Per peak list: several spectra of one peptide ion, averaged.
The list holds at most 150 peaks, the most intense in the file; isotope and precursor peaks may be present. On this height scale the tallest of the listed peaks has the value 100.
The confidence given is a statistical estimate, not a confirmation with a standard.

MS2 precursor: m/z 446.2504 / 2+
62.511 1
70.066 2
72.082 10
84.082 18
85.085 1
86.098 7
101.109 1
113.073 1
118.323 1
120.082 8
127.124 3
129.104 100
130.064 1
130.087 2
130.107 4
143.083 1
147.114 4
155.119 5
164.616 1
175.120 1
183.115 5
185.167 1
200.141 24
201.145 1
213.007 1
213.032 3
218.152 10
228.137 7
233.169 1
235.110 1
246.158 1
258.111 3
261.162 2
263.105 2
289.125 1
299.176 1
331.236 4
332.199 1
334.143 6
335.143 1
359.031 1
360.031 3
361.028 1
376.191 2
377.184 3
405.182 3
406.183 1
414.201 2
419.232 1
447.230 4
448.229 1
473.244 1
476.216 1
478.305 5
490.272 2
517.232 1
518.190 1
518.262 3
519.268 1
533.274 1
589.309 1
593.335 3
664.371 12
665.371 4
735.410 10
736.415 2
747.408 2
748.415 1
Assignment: [Carbamidomethyl]-VAADFLAK - 0.99
Elemental formula: C41H66N10O12 | Explained intensity: 85% | Cleavages seen: 7 of 7 | Residues the ladder does not order: none
Marked peaks: Imm-V at 72.082; Imm-K-17 at 84.082; Imm-K-17 isotope at 85.085; Imm-L/I at 86.098; Imm-K at 101.109; Imm-F at 120.082; a1 at 129.104; y1-17 at 130.087; a1 isotope at 130.107; int(AA) at 143.083; y1 at 147.114; a2 at 200.141; a2 isotope at 201.145; y2 at 218.152; b2 at 228.137; int(FL-28) at 233.169; int(DF-28) at 235.110; int(AAD) at 258.111; int(FL) at 261.162; int(DF) at 263.105; b3 at 299.176; y3 at 331.236; int(FLA) at 332.199; int(ADF) at 334.143; int(ADF) isotope at 335.143; int(DFL) at 376.191; int(AADF) at 405.182; int(AADF) isotope at 406.183; b4 at 414.201; int(ADFL) at 447.230; int(ADFL) isotope at 448.229; y4 at 478.305; y5 at 593.335; y6 at 664.371; y6 isotope at 665.371; y7 at 735.410; y7 isotope at 736.415

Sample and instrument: Material from Escherichia coli was analysed. The technique used to fragment the peptides was HCD.